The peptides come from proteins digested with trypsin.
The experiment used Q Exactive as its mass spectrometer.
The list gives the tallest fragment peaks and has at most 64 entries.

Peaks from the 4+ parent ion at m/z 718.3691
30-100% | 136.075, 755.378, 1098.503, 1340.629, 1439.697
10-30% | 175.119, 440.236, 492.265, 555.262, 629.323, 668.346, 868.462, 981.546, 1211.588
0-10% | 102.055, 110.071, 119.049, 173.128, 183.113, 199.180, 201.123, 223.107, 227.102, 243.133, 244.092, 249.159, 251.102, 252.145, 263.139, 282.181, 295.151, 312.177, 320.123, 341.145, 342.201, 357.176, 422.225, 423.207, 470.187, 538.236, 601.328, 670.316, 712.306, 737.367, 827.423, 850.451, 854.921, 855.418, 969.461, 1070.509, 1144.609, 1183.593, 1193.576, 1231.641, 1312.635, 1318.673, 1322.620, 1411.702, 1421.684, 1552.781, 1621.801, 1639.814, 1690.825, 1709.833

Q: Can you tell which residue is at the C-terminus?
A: Arginine, written R.

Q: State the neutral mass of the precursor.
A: Using (m/z − 1.00728) × 4, the mass is 2869.447 Da.

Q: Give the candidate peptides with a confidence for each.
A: [TMT6plex]-FDHPENELEVLSSYLISLDQHR 0.99

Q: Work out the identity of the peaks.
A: imm(E) = 102.055 | imm(H) = 110.071 | imm(Y) = 136.075 | LS-CO internal = 173.128 | y(1) = 175.119 | LS-H2O internal = 183.113 | LS internal = 201.123 | SY-CO internal = 223.107 | PE internal = 227.102 | EL internal = 243.133 | EN internal = 244.092 | SY internal = 251.102 | y(2)-NH3 = 295.151 | y(2) = 312.177 | PEN internal = 341.145 | LEV internal = 342.201 | NEL internal = 357.176 | y(3)-H2O = 422.225 | y(3)-NH3 = 423.207 | y(3) = 440.236 | PENE internal = 470.187 | b(2) = 492.265 | y(4)-NH3 = 538.236 | y(4) = 555.262 | a(3) = 601.328 | b(3) = 629.323 | y(5) = 668.346 | y(6)-H2O = 737.367 | y(6) = 755.378 | a(5) = 827.423 | y(7)-H2O = 850.451 | b(13)-H2O++ = 854.921 | b(5) = 855.418 | y(7) = 868.462 | b(6) = 969.461 | y(8) = 981.546 | a(7) = 1070.509 | b(7) = 1098.503 | y(9) = 1144.609 | a(8) = 1183.593 | b(8)-H2O = 1193.576 | b(8) = 1211.588 | y(10) = 1231.641 | a(9) = 1312.635 | y(11) = 1318.673 | b(9)-H2O = 1322.620 | b(9) = 1340.629 | a(10) = 1411.702 | b(10)-H2O = 1421.684 | b(10) = 1439.697 | b(11) = 1552.781 | b(12)-H2O = 1621.801 | b(12) = 1639.814 | b(13)-NH3 = 1709.833

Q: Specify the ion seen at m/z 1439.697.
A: m/z 1439.697 is labelled b(10), which refers to the first 10 residues (FDHPENELEV), charge 1+.

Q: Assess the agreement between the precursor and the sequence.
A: +0.8 ppm, based on a calculated m/z of 718.3685.